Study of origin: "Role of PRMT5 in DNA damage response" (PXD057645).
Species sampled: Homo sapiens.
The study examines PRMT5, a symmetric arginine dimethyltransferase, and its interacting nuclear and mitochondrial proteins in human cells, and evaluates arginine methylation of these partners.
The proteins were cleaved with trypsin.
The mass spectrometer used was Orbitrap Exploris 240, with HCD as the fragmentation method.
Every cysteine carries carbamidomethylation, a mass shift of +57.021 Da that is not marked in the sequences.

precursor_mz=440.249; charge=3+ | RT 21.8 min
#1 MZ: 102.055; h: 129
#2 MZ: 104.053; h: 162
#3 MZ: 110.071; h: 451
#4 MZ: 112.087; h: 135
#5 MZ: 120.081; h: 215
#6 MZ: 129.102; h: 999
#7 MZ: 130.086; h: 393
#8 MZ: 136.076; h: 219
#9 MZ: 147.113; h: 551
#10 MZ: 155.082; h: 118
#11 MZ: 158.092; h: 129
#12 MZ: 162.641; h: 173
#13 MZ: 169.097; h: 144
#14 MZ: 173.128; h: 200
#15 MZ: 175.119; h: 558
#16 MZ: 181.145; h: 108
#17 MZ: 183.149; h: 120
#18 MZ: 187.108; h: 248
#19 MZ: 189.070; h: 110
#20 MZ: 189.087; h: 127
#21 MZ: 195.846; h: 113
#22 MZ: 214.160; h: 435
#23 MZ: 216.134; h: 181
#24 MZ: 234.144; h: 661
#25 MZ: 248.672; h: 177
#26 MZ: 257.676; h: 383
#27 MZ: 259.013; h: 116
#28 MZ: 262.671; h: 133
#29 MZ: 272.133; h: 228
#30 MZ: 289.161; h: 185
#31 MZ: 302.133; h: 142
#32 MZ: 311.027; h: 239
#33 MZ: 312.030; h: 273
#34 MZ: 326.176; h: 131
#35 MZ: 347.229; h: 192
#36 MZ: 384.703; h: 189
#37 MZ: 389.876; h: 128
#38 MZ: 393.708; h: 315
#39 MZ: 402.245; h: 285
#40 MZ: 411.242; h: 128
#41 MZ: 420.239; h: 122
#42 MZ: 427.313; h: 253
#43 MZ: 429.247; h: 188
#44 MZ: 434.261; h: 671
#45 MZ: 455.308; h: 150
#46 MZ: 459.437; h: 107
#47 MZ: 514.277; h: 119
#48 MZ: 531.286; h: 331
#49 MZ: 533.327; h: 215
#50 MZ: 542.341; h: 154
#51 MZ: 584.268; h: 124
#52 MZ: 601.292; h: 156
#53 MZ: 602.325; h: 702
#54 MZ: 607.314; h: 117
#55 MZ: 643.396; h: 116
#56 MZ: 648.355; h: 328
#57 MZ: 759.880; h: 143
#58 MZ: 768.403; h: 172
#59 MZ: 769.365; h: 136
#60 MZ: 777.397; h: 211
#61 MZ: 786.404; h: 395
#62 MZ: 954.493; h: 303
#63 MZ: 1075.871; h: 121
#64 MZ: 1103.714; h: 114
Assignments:
m/z 102.055: immonium E
m/z 112.087: immonium R-NH3
m/z 129.102: y1-H2O
m/z 130.086: y1-NH3
m/z 147.113: y1
m/z 216.134: y2-H2O
m/z 234.144: y2
m/z 262.671: b5-H2O^2+
m/z 302.133: int(DVS)
m/z 347.229: y3
m/z 384.703: b7-H2O^2+
m/z 393.708: b7^2+
m/z 427.313: a4
m/z 434.261: y4
m/z 455.308: b4
m/z 533.327: y5
m/z 542.341: b5
m/z 648.355: y6
m/z 768.403: b7-H2O
m/z 777.397: y7
m/z 786.404: b7
m/z 954.493: b9-H2O
Proposed peptide: RKGLSEDVSISK
ID confidence: 99%
Elemental formula: C55H99N17O20
Explained intensity: 45%
Protein match: 116 kDa U5 small nuclear ribonucleoprotein component (EFTUD2, Q15029)
Residues: 940-951
Species: Homo sapiens
Measured neutral mass: 1317.725 Da
Order taken from the database: R1-L4